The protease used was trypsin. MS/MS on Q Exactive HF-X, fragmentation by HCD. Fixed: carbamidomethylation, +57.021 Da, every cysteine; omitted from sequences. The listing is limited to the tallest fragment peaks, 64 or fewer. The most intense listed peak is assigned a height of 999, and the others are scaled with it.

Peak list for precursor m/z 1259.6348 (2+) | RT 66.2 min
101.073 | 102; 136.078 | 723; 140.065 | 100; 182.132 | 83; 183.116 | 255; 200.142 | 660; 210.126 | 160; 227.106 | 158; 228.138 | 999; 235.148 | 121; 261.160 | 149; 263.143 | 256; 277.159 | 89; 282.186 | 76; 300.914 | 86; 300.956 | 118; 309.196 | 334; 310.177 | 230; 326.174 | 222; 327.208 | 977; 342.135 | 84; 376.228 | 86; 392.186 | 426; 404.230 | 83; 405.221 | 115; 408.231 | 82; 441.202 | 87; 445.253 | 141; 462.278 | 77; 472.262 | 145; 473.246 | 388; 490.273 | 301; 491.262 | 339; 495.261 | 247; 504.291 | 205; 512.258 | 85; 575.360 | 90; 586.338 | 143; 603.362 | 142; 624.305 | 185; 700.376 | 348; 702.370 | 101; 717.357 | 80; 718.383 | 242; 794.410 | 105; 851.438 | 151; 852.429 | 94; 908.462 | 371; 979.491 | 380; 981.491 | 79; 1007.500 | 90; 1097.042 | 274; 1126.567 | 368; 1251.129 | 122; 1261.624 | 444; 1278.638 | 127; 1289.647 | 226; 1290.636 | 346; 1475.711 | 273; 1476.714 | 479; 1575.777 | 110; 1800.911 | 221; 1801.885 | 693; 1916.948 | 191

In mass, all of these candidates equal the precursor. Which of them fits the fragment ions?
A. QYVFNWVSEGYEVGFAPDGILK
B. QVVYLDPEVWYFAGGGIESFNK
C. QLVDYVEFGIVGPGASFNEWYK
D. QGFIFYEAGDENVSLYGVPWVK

B - QVVYLDPEVWYFAGGGIESFNK. Per candidate, the matched b and y ions number 0 for A, 14 for B, 2 for C and 0 for D.

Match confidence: 99%
Fragment assignments: 261.160 y2, 408.231 y3, 495.261 y4, 624.305 y5, 794.410 y7, 851.438 y8, 908.462 y9, 979.491 y10, 1126.567 y11, 1289.647 y12, 1475.711 y13, 852.429 y15++, 1800.911 y16, 228.138 b2, 327.208 b3, 490.273 b4, 603.362 b5, 718.383 b6, 210.126 b2-H2O, 309.196 b3-H2O, 310.177 b3-NH3, 472.262 b4-H2O, 473.246 b4-NH3, 586.338 b5-NH3, 700.376 b6-H2O, 101.073 a1, 200.142 a2, 462.278 a4, 575.360 a5, 1251.129 parent-NH3++, 227.106 internal-PE, 235.148 internal-VY-CO, 263.143 internal-VY, 277.159 internal-YL, 326.174 internal-LDP, 342.135 internal-DPE, 376.228 internal-VYL, 392.186 internal-YLD, 441.202 internal-DPEV, 512.258 internal-PEVW, 136.078 imm(Y), 1476.714 y13 iso1